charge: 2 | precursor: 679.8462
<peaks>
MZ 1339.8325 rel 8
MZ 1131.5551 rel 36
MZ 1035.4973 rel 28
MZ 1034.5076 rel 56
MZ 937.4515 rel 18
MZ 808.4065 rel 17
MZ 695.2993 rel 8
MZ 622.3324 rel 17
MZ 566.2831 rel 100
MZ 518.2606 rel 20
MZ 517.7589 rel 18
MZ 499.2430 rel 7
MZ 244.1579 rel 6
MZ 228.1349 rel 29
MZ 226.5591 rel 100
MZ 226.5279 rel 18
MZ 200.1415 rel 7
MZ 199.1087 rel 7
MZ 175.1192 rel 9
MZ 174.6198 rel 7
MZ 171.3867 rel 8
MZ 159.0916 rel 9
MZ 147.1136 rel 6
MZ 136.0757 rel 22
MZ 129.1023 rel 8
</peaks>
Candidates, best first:
- INPPEWNIYGR (very strong, 99%)
Modified residues: none | Formula: C63H91N17O17 | Explained intensity: 63% | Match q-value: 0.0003 | Protein match: Glycoside hydrolase family 92 protein (FOMPIDRAFT_131733, S8G2M2) | Precursor neutral mass: 1357.678 Da | Order not shown by the fragments: I1-N2, N7-G10
Peak labels: {"175.1192": "y1 +R", "622.3324": "y5", "808.4065": "y6 +W", "937.4515": "y7 +E", "1034.5076": "y8 +P", "517.7589": "y8++", "1131.5551": "y9 +P", "566.2831": "y9++", "228.1349": "b2 +IN", "200.1415": "a2", "136.0757": "imm(Y)", "159.0916": "imm(W)", "518.2606": "y8++ isotope"}

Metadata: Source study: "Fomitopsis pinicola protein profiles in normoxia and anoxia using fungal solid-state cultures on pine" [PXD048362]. The sample originates from Fomitopsis pinicola. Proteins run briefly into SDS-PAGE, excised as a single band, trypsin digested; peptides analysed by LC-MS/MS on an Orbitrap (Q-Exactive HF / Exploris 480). Protease: trypsin. The spectra were recorded on Orbitrap Exploris 480.